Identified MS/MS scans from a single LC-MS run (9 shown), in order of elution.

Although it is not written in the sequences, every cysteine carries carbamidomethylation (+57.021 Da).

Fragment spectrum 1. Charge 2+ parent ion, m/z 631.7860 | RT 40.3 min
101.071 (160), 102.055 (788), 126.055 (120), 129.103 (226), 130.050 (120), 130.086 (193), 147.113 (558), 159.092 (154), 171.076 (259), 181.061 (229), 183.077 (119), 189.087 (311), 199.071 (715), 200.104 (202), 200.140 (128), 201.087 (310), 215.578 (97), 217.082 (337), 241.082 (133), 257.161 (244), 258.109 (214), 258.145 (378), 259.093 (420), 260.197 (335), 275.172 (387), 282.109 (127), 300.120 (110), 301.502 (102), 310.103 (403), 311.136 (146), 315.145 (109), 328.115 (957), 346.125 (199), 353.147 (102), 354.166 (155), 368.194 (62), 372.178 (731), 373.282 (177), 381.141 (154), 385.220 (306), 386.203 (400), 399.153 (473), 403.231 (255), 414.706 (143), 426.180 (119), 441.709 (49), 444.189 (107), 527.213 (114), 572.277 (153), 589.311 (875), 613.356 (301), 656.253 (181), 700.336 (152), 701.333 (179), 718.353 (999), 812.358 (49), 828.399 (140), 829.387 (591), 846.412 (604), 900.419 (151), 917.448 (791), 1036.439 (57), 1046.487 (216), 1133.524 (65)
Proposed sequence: ESEAQEWQQK (99%)
Chemical formula: C53H79N15O21 | Theoretical neutral mass: 1261.5575 Da | Bond coverage: 9 of 9
Peak assignments:
| m/z | ion |
|---|---|
| 718.35 | y5 |
| 328.12 | b3-H2O |
| 589.31 | y4 |
| 917.45 | y7 |
| 102.06 | a1 |
| 199.07 | b2-H2O |
| 846.41 | y6 |
| 829.39 | y6-NH3 |
| 147.11 | y1 |
| 399.15 | b4-H2O |
| 386.20 | y3-NH3 |
| 275.17 | y2 |
| 258.15 | y2-NH3 |
| 217.08 | b2 |
| 189.09 | a2 |
| 201.09 | int. EA |
| 385.22 | y3-H2O |
| 403.23 | y3 |
| 257.16 | y2-H2O |
| 129.10 | y1-H2O |
| 1046.49 | y8 |
| 258.11 | int. QE |
| 200.10 | int. AQ |
| 346.13 | b3 |
| 130.09 | y1-NH3 |
| 656.25 | b6-H2O |
| 701.33 | y5-NH3 |
| 101.07 | imm. Q |
| 159.09 | imm. W |
| 700.34 | y5-H2O |
| 900.42 | y7-NH3 |
| 414.71 | y6-H2O^2 |
| 828.40 | y6-H2O |
| 426.18 | int. QEW-H2O |
| 183.08 | int. EA-H2O |
| 527.21 | b5-H2O |
| 315.15 | int. WQ |
| 444.19 | int. QEW |
| 1133.52 | y9 |

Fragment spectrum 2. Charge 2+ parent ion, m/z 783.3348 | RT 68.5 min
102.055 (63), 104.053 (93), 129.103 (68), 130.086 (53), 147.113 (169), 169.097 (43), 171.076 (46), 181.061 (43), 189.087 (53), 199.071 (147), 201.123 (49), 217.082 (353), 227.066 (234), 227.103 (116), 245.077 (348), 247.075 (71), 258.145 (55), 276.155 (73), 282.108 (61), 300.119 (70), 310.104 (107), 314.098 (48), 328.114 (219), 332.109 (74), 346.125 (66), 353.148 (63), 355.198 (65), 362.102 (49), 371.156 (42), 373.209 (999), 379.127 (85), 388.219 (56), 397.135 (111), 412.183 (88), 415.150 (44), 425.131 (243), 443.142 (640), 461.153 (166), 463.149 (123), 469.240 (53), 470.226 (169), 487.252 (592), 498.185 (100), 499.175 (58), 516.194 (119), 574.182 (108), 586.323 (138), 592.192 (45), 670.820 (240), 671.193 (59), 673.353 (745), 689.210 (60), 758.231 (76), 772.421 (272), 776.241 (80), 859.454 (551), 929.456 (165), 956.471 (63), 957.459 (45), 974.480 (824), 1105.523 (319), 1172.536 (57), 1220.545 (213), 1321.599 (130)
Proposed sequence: EDTDMDSVSVNPEK (99%)
Chemical formula: C62H100N16O29S | Theoretical neutral mass: 1564.6563 Da | Bond coverage: 12 of 13
Peak assignments:
| m/z | ion |
|---|---|
| 373.21 | y3 |
| 974.48 | y9 |
| 673.35 | y6 |
| 443.14 | b4-H2O |
| 487.25 | y4 |
| 859.45 | y8 |
| 217.08 | a2 |
| 245.08 | b2 |
| 1105.52 | y10 |
| 772.42 | y7 |
| 227.07 | b2-H2O |
| 328.11 | b3-H2O |
| 1220.55 | y11 |
| 470.23 | y4-NH3 |
| 147.11 | y1 |
| 461.15 | b4 |
| 586.32 | y5 |
| 1321.60 | y12 |
| 463.15 | int. DTDM |
| 227.10 | int. PE |
| 574.18 | b5-H2O |
| 104.05 | imm. M |
| 776.24 | b7-H2O |
| 332.11 | int. DTD |
| 276.16 | y2 |
| 247.08 | int. DM |
| 129.10 | y1-H2O |
| 346.13 | b3 |
| 355.20 | y3-H2O |
| 956.47 | y9-H2O |
| 102.06 | a1 |
| 689.21 | b6-H2O |
| 258.15 | y2-H2O |
| 469.24 | y4-H2O |
| 130.09 | y1-NH3 |
| 362.10 | int. DMD |
| 314.10 | int. DTD-H2O |
| 957.46 | y9-NH3 |
| 592.19 | b5 |

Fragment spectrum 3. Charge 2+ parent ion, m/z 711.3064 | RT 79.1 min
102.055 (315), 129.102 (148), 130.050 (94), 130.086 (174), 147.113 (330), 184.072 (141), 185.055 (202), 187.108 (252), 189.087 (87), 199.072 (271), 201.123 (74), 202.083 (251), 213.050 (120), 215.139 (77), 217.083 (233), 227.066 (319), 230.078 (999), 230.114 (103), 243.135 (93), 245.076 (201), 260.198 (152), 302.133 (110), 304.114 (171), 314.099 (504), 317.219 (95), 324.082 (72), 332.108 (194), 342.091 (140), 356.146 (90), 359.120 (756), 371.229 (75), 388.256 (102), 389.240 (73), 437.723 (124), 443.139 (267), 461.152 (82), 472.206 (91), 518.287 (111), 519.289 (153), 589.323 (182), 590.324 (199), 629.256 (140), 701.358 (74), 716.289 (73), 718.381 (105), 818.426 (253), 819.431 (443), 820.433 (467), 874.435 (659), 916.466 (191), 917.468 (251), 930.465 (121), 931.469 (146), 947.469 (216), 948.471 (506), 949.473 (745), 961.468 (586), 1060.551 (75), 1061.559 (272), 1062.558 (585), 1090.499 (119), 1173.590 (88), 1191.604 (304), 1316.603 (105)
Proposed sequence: [+42.0106]-SDSESPEEMAAVK (99%)
Chemical formula: C57H92N14O26S | Theoretical neutral mass: 1420.6028 Da | Bond coverage: 8 of 12
Peak assignments:
| m/z | ion |
|---|---|
| 874.44 | y8 |
| 961.47 | y9 |
| 314.10 | b3-H2O |
| 147.11 | y1 |
| 227.07 | b2-H2O |
| 102.06 | a1 |
| 443.14 | b4-H2O |
| 217.08 | a2 |
| 245.08 | b2 |
| 332.11 | b3 |
| 130.09 | y1-NH3 |
| 304.11 | a3 |
| 129.10 | y1-H2O |
| 629.26 | int. PEEMAA |
| 437.72 | y8^2 |
| 1090.50 | y10 |
| 388.26 | y4 |
| 317.22 | y3 |
| 130.05 | b1 |
| 356.15 | int. PEE |
| 461.15 | b4 |
| 371.23 | y4-NH3 |
Probably co-isolated: NDELETQAEELK [z=2] - b2 230.08, y2 260.20, b3 359.12, y3 389.24, b4 472.21, y5 589.32, y7 818.43, y8 947.47, y9 1060.55

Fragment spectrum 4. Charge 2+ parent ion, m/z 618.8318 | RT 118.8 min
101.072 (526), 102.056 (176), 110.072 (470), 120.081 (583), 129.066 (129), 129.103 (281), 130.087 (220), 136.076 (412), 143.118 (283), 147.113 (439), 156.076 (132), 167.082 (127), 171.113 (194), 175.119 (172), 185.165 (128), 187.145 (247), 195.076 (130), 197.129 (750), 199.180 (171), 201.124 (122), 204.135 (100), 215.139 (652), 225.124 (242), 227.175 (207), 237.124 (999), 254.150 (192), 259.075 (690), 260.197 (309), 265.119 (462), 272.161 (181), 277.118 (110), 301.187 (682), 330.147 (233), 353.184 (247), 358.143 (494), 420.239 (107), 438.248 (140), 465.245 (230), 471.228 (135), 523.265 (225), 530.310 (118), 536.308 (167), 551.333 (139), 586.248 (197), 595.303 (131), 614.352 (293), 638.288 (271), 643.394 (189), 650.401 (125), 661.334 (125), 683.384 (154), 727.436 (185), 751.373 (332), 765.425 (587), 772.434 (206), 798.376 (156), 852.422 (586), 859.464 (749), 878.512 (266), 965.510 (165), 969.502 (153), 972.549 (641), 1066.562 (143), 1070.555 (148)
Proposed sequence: TYLSELQNIR (99%)
Chemical formula: C54H89N15O18 | Theoretical neutral mass: 1235.6510 Da | Bond coverage: 6 of 9
Peak assignments:
| m/z | ion |
|---|---|
| 237.12 | a2 |
| 859.46 | y7 |
| 972.55 | y8 |
| 101.07 | imm. Q |
| 265.12 | b2 |
| 136.08 | imm. Y |
| 772.43 | y6 |
| 643.39 | y5 |
| 102.06 | imm. E |
| 175.12 | y1 |
| 530.31 | y4 |

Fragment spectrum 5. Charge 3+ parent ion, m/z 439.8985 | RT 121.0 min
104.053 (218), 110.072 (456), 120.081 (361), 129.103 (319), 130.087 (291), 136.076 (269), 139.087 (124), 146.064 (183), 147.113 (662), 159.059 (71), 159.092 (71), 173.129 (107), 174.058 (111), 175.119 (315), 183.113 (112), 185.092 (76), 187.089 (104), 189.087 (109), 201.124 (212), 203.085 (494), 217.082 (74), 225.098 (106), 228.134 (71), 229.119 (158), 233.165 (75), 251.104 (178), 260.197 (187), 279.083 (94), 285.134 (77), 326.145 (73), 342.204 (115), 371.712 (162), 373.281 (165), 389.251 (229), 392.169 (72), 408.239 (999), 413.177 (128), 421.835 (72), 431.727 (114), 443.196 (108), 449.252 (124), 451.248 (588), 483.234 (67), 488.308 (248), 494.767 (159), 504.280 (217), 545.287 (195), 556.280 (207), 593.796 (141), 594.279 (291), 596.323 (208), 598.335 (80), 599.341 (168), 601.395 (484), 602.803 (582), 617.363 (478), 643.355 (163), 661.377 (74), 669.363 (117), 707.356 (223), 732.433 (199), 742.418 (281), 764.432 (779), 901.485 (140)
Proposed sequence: IDTSHFLDTIR (99%)
Chemical formula: C58H92N16O19 | Theoretical neutral mass: 1316.6725 Da | Bond coverage: 9 of 10
Peak assignments:
| m/z | ion |
|---|---|
| 764.43 | y6 |
| 451.25 | y7^2 |
| 602.80 | y10^2 |
| 617.36 | y5 |
| 110.07 | imm. H |
| 120.08 | imm. F |
| 175.12 | y1 |
| 389.25 | y3 |
| 504.28 | y4 |
| 201.12 | a2 |
| 545.29 | y9^2 |
| 494.77 | y8^2 |
| 229.12 | b2 |
| 593.80 | y10-H2O^2 |
| 901.49 | y7 |
| 326.15 | int. TSH |
Probably co-isolated: M[+15.9949]MLDLLK [z=2] - y1 147.11, y2 260.20, b2 279.08, y3 373.28, b3 392.17, y4 488.31, y5 601.40, y6 732.43

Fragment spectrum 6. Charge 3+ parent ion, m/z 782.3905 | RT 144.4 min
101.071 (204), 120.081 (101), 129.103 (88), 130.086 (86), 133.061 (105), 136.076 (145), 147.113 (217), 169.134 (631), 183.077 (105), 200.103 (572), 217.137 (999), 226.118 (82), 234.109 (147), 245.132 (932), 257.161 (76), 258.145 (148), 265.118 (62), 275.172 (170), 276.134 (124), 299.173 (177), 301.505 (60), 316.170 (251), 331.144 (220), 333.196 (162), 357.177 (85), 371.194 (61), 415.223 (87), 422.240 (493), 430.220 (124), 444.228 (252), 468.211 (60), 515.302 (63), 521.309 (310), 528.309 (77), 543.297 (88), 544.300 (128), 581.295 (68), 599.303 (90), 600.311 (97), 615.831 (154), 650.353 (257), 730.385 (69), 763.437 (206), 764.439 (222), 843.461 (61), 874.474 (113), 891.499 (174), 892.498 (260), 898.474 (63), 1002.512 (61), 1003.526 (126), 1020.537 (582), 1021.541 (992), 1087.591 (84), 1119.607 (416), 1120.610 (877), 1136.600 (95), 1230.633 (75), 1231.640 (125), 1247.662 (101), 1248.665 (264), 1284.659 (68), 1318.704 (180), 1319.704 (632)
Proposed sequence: VISHYAGQDATDPFIAFHLDK (90%)
Chemical formula: C108H157N27O32 | Theoretical neutral mass: 2344.1488 Da | Bond coverage: 5 of 20
Peak assignments:
| m/z | ion |
|---|---|
| 422.24 | y7^2 |
| 147.11 | y1 |
| 101.07 | imm. Q |
| 136.08 | imm. Y |
| 544.30 | y9^2 |
| 120.08 | imm. F |
| 600.31 | b5 |
| 129.10 | y1-H2O |
| 130.09 | y1-NH3 |
| 1087.59 | y9 |
| 730.39 | y6 |
| 843.46 | y7 |
Probably co-isolated: LMAQVEQLEVFQK [z=2] - b2 245.13, y2 275.17, b3 316.17, b4 444.23, y4 521.31, b5 543.30, y5 650.35, y6 763.44, y8 1020.54, y9 1119.61, y10 1247.66, y11 1318.70

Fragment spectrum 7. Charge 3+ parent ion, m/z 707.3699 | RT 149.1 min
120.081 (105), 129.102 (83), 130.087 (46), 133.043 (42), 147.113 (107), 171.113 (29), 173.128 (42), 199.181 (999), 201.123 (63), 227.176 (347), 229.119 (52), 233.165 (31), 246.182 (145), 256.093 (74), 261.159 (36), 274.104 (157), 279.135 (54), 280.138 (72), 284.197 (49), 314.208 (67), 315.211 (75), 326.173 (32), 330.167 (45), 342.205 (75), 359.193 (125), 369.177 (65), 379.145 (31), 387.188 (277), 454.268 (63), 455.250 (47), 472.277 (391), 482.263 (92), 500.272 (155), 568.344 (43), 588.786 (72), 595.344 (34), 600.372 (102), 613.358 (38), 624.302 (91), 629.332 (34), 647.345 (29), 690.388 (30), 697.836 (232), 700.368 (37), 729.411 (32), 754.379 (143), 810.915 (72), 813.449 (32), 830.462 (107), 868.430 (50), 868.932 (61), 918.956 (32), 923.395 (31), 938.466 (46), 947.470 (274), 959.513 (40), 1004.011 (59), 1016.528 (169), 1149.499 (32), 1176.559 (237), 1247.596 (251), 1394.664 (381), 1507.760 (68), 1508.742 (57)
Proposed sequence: LLGTDLIFACGETEKPEVK (99%)
Chemical formula: C94H154N22O31S | Theoretical neutral mass: 2119.0871 Da | Bond coverage: 17 of 18
Peak assignments:
| m/z | ion |
|---|---|
| 199.18 | a2 |
| 472.28 | y4 |
| 1394.66 | y12 |
| 227.18 | b2 |
| 387.19 | int. LGTD |
| 947.47 | y17^2 |
| 1247.60 | y11 |
| 1176.56 | y10 |
| 697.84 | y12^2 |
| 1016.53 | y9 |
| 274.10 | int. GTD |
| 500.27 | b5 |
| 246.18 | y2 |
| 754.38 | y13^2 |
| 359.19 | int. TEK |
| 830.46 | y7 |
| 147.11 | y1 |
| 120.08 | imm. F |
| 600.37 | y5 |
| 482.26 | b5-H2O |
| 624.30 | y11^2 |
| 129.10 | y1-H2O |
| 342.21 | int. DLI |
| 256.09 | int. GTD-H2O |
| 810.92 | y14^2 |
| 588.79 | y10^2 |
| 1507.76 | y13 |
| 454.27 | y4-H2O |
| 201.12 | int. DL-CO |
| 868.93 | y15^2 M+1 |
| 1004.01 | y18^2 |
| 229.12 | int. DL |
| 868.43 | y15^2 |
| 284.20 | b3 |
| 455.25 | y4-NH3 |
| 938.47 | y17-H2O^2 |
| 130.09 | y1-NH3 |
| 330.17 | int. TDL |
| 133.04 | imm. C(cam) |
| 959.51 | y8 |
| 613.36 | b6 |
| 261.16 | int. IF |
| 595.34 | b6-H2O |
| 326.17 | int. PEV |
| 918.96 | y16^2 |
| 729.41 | y6 |
| 233.17 | int. IF-CO |
| 379.15 | int. FAC |
| 171.11 | int. LG |

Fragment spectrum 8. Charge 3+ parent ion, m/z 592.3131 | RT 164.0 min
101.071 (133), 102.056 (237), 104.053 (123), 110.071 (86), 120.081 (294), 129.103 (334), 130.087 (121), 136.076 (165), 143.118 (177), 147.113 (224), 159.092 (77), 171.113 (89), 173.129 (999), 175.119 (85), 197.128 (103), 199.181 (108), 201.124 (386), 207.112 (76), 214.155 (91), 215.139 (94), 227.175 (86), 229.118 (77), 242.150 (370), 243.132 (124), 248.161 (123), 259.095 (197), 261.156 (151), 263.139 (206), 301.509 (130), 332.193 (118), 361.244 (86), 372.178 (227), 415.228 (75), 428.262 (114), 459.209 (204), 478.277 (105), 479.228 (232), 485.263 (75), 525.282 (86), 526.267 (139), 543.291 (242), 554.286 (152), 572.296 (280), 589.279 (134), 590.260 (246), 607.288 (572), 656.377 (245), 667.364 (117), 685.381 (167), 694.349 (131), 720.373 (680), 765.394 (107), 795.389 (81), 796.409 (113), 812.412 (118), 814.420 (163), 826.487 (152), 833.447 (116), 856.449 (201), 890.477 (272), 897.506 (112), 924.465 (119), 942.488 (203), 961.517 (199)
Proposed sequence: TVEELLEAGLIQM[+15.9949]ANK (99%)
Chemical formula: C76H131N19O27S | Theoretical neutral mass: 1773.9183 Da | Bond coverage: 13 of 15
Peak assignments:
| m/z | ion |
|---|---|
| 173.13 | a2 |
| 720.37 | y6 |
| 607.29 | y5 |
| 201.12 | b2 |
| 242.15 | int. IQ |
| 129.10 | y1-H2O |
| 572.30 | b5 |
| 890.48 | y8 |
| 590.26 | y5-NH3 |
| 656.38 | y6-CH4SO |
| 543.29 | y5-CH4SO |
| 102.06 | imm. E |
| 479.23 | y4 |
| 372.18 | int. EEL |
| 147.11 | y1 |
| 459.21 | b4 |
| 942.49 | b9 |
| 961.52 | y9 |
| 259.10 | int. EE |
| 143.12 | int. GL-CO |
| 685.38 | b6 |
| 814.42 | b7 |
| 554.29 | b5-H2O |
| 261.16 | y2 |
| 101.07 | imm. Q |
| 104.05 | imm. M |
| 130.09 | y1-NH3 |
| 924.47 | b9-H2O |
| 332.19 | y3 |
| 667.36 | b6-H2O |
| 796.41 | b7-H2O |
| 199.18 | int. LL-CO |
| 214.16 | int. IQ-CO |
| 171.11 | int. GL |
| 227.18 | int. LL |
| 229.12 | int. VE |
| 485.26 | int. EELL |
| 415.23 | y4-CH4SO |

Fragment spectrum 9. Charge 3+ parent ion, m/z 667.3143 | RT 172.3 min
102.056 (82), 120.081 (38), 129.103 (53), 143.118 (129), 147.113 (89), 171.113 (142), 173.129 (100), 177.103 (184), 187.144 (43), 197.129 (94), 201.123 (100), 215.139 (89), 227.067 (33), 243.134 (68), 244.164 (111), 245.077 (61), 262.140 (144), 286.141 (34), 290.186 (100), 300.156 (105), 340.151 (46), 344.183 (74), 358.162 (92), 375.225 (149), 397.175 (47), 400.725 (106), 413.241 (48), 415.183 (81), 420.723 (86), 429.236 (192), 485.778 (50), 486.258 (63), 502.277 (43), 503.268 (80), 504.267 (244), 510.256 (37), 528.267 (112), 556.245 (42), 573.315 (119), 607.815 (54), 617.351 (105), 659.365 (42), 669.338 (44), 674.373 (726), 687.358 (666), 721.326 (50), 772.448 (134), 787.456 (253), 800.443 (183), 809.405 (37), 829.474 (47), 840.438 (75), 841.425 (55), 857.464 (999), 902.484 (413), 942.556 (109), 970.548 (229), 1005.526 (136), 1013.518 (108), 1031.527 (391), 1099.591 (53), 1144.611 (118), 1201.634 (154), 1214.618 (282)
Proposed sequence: SLMNLANDACQLLHEDR (90%)
Chemical formula: C81H134N26O29S2 | Theoretical neutral mass: 1998.9251 Da | Bond coverage: 4 of 16
Peak assignments:
| m/z | ion |
|---|---|
| 201.12 | b2 |
| 173.13 | a2 |
| 102.06 | imm. E |
| 721.33 | y12^2 |
| 669.34 | y5 |
| 556.25 | y4 |
Probably co-isolated: RPFTANLGLEDIGIELDK [z=3] - y1 147.11, y2 262.14, y3 375.23, b4 502.28, y4 504.27, b5 573.32, y5 617.35, y6 674.37, b6 687.36, y7 787.46, b7 800.44, b8 857.46, y8 902.48, b9 970.55, y9 1031.53, b10 1099.59, y10 1144.61, y11 1201.63, b11 1214.62

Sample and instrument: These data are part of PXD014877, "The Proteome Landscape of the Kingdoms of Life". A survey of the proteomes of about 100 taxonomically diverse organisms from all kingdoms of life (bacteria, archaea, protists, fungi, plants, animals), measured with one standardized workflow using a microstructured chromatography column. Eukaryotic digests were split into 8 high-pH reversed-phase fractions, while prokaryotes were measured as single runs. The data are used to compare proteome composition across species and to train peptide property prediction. The sample: organism: Gallus gallus; fraction: high-pH fraction 7. enzyme=trypsin. For these measurements the instrument was Q Exactive and fragmentation was done by HCD.